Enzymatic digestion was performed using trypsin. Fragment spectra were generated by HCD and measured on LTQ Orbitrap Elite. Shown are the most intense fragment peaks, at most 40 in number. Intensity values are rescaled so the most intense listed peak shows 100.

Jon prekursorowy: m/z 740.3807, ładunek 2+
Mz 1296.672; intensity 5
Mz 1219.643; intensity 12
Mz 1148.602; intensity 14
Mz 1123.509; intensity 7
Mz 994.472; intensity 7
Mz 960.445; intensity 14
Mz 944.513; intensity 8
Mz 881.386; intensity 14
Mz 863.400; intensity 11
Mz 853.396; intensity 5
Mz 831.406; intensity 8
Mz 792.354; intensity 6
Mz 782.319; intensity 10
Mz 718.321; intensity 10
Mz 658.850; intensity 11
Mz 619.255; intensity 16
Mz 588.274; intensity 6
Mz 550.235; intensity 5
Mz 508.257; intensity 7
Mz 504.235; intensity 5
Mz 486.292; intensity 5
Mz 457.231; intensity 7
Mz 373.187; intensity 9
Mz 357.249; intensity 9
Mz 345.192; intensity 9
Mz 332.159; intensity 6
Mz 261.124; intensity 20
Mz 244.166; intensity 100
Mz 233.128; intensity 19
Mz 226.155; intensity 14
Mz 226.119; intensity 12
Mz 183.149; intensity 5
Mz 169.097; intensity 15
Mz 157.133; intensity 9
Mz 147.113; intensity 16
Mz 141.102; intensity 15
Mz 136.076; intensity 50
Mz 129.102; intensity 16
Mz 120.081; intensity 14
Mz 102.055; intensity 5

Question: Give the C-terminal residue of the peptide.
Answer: K (lysine).

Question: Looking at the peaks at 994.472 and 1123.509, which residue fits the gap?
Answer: Taking the difference yields 129.037, in agreement with glutamate (E), residue mass 129.043.

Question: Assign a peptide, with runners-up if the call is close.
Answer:
#1 YPAGFMDVIEIPK | 99%

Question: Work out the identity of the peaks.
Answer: immonium E at 102.06 | immonium F at 120.08 | y1-H2O at 129.10 | immonium Y at 136.08 | int(PA-CO) at 141.10 | y1 at 147.11 | int(PA) at 169.10 | int(PAG) at 226.12 | y2-H2O at 226.16 | a2 at 233.13 | y2 at 244.17 | b2 at 261.12 | b3 at 332.16 | y3 at 357.25 | int(PAGF) at 373.19 | int(DVIE) at 457.23 | y4 at 486.29 | int(PAGFMD) at 619.26 | y12²⁺ at 658.85 | b7 at 782.32 | a8 at 853.40 | b8 at 881.39 | y8 at 944.51 | b9 at 994.47 | b10 at 1123.51 | y10 at 1148.60 | y11 at 1219.64

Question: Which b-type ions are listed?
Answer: b2, b3, b7, b8, b9 and b10.

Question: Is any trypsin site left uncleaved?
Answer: No.